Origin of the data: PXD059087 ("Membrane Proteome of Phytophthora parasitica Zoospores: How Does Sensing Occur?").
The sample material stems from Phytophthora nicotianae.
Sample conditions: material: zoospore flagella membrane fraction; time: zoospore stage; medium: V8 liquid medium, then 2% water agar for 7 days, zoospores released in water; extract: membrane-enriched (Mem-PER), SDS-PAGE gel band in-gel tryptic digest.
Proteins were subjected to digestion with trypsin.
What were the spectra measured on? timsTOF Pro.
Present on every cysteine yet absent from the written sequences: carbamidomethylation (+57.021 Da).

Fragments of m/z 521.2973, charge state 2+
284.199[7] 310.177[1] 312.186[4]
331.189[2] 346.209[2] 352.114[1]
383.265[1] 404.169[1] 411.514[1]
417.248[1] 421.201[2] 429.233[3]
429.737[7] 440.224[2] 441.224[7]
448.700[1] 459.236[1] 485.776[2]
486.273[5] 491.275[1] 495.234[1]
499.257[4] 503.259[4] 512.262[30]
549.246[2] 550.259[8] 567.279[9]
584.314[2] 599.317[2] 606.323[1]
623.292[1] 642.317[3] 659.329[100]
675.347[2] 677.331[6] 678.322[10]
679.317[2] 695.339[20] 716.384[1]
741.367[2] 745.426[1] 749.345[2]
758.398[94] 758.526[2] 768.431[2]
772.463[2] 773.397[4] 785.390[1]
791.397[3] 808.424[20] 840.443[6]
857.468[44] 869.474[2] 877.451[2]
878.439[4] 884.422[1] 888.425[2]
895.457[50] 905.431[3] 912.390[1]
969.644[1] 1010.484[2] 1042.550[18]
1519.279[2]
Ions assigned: 284.199: b3, 383.265: b4, 429.233: y7^2+, 441.224: y3, 485.776: y8^2+, 495.234: y4-NH3, 512.262: y4, 659.329: y5, 741.367: y6-NH3, 758.398: y6, 840.443: y7-NH3, 857.468: y7
Potential peptides:
1. ALVVFAEHR 99%
PTMs: none
Formula: C48H76N14O12
Theoretical neutral mass: 1040.5767 Da
Precursor mass error: +3.2 ppm
Matched intensity: 55%
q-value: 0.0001
Probably mixed in: FSLQQEYK, charge 2, m/z 521.77; its peaks: 310.177: y2, 567.279: y4, 695.339: y5, 808.424: y6, 895.457: y7